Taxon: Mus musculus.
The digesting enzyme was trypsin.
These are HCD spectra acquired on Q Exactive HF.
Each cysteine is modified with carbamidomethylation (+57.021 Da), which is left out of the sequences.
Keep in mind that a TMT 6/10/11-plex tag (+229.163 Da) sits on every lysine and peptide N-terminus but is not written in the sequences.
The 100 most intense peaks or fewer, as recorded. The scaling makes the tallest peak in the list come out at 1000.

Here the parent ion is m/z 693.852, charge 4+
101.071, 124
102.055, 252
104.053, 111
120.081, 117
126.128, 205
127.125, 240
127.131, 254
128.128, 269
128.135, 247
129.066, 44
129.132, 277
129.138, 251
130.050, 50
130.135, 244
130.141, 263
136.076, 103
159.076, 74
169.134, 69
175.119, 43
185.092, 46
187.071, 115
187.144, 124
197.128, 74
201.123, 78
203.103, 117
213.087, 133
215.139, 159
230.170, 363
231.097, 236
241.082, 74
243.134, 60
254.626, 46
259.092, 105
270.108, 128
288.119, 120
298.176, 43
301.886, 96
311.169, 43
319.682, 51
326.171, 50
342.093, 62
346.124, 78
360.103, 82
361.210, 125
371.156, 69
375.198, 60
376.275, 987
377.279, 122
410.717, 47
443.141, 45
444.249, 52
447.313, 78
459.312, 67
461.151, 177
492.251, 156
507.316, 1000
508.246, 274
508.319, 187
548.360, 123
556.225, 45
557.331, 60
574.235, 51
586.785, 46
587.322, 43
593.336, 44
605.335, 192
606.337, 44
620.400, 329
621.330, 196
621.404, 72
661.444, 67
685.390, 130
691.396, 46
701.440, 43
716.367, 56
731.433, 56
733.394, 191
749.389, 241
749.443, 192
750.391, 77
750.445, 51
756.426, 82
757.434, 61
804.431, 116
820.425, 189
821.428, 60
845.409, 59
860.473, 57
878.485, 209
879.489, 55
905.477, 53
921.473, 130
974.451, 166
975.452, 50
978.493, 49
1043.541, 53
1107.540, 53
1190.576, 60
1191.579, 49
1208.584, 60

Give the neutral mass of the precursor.
The expression (m/z − 1.00728) × 4 evaluates to 2771.379 Da.

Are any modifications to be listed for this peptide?
Yes. To report: oxidation on M2.

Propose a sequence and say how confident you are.
MM[Oxidation]LQATGETITEDDIEELMK
Confidence in the match: 95%

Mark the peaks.
  376.275 y1 +K
  507.316 y2 +M
  620.400 y3 +L
  749.443 y4 +E
  878.485 y5 +E
  361.210 b1 +M
  508.246 b2 +M[Oxidation]
  621.330 b3 +L
  749.389 b4 +Q
  820.425 b5 +A
  921.473 b6 +T
  978.493 b7 +G
  1107.540 b8 +E
  1208.584 b9 +T
  731.433 y4-H2O
  860.473 y5-H2O
  444.249 b2-CH4SO
  557.331 b3-CH4SO
  685.390 b4-CH4SO
  756.426 b5-CH4SO
  1043.541 b8-CH4SO
  1190.576 b9-H2O
  593.336 a3
  159.076 int. TG
  187.071 int. GE
  187.144 int. TI-CO
  197.128 int. TI-H2O
  203.103 int. ET-CO
  213.087 int. ET-H2O
  215.139 int. TI
  231.097 int. ET
  241.082 int. EE-H2O
  243.134 int. IE
  259.092 int. EE
  270.108 int. TGE-H2O
  288.119 int. TGE
  342.093 int. EDD-H2O
  346.124 int. TED
  360.103 int. EDD
  461.151 int. TEDD
  101.071 immonium Q
  102.055 immonium E
  104.053 immonium M
  230.170 cleaved tag
  126.128 reporter
  127.125 reporter
  127.131 reporter
  128.128 reporter
  128.135 reporter
  129.132 reporter
  129.138 reporter
  130.135 reporter
  130.141 reporter
  377.279 y1 M+1
  508.319 y2 M+1
  621.404 y3 M+1
  750.391 b4 M+1
  750.445 y4 M+1
  757.434 b5-CH4SO M+1
  821.428 b5 M+1
  879.489 y5 M+1
  1191.579 b9-H2O M+1

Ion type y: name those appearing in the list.
y1, y2, y3, y4 and y5.

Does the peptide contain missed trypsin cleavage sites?
None present.